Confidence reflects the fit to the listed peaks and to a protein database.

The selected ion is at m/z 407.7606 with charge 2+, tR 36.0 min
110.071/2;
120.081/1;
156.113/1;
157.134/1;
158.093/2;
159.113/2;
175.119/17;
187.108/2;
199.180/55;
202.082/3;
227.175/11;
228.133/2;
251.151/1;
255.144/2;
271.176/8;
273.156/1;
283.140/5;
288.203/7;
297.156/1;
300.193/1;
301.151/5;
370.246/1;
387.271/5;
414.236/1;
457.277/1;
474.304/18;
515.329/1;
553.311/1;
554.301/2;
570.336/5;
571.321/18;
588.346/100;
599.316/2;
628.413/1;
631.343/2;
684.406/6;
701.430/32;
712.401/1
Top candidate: LLNSVLR
Certainty: 99%
Mods: none | Theoretical neutral mass: 813.5072 Da | Error: -0.7 ppm | Intensity explained: 94%
Interpreted peaks:
- y1, 175.119
- y2, 288.203
- y3, 387.271
- y4, 474.304
- y5, 588.346
- y6, 701.430
- b2, 227.175
- y1-NH3, 158.093
- y2-NH3, 271.176
- y3-NH3, 370.246
- y4-NH3, 457.277
- y5-H2O, 570.336
- y5-NH3, 571.321
- y6-NH3, 684.406
- a2, 199.180
- internal-SV-CO, 159.113
- internal-SV, 187.108
- internal-NS, 202.082
- internal-LN, 228.133
- internal-NSV-H2O, 283.140
- internal-SVL, 300.193
- internal-NSV, 301.151
- internal-LNSV, 414.236

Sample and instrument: Resource study generating reference LC-MS/MS spectra for synthetic tryptic peptides covering nearly all canonical human gene products. Peptide pools are measured with different fragmentation schemes; there are no biological conditions. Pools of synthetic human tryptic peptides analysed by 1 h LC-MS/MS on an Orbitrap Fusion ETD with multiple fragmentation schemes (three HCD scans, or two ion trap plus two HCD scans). Conditions of this sample: run type: standard. Method used for fragmentation: HCD. Source: synthetic peptides.